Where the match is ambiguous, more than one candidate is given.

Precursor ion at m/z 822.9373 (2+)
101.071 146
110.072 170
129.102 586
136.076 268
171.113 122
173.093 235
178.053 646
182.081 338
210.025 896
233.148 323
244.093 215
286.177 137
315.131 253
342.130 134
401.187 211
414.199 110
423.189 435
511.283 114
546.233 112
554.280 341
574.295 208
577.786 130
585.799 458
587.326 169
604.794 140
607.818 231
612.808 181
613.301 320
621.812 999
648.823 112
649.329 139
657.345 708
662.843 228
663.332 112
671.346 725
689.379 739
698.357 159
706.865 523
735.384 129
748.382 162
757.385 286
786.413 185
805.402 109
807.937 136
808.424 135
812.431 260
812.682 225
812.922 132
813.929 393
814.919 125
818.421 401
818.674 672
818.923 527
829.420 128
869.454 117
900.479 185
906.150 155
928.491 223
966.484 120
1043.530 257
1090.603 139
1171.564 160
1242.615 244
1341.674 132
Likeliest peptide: SSRKQQNVDQAVATL
Assignment confidence: firm, 99%
Mods: none; Formula: C67H117N23O25; Theoretical neutral mass: 1643.8591 Da; Share of listed intensity explained: 37%; Bond coverage: 9 of 14; Specificity: one end was not made by the enzyme; Order not shown by the fragments: S1-Q5, Q6-N7
Fragment assignments: 101.071 [immonium Q] | 233.148 [y2+] | 286.177 [y3-H2O+] | 315.131 [int(DQA)] | 414.199 [int(VDQA)] | 577.786 [b10-NH3++] | 587.326 [b5+] | 612.808 [b11-H2O++] | 613.301 [b11-NH3++] | 621.812 [b11++] | 649.329 [y12-NH3++] | 662.843 [b12-NH3++] | 671.346 [b12++] | 698.357 [b6-NH3+] | 706.865 [b13++] | 748.382 [b14-H2O++] | 757.385 [b14++] | 813.929 [p-H2O++] | 829.420 [b7+] | 928.491 [b8+] | 1043.530 [b9+] | 1171.564 [b10+] | 1242.615 [b11+] | 1341.674 [b12+]

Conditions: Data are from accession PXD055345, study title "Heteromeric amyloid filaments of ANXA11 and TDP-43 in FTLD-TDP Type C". The sample was sourced from Homo sapiens. Sarkosyl-insoluble filaments, HFIP disassembly, urea, reduction/alkylation, chymotrypsin digestion, STAGE-tip fractionation (5-60% MeCN), nanoLC C18, Q Exactive Plus, DDA top15. Conditions of this sample: material: prefrontal cortex, sarkosyl-insoluble filament extract; clinical group: FTLD-TDP type C; extract: sarkosyl-insoluble, chymotrypsin digest; fraction: 2. Digestion enzyme: chymotrypsin. Instrument and fragmentation method: Q Exactive Plus, HCD.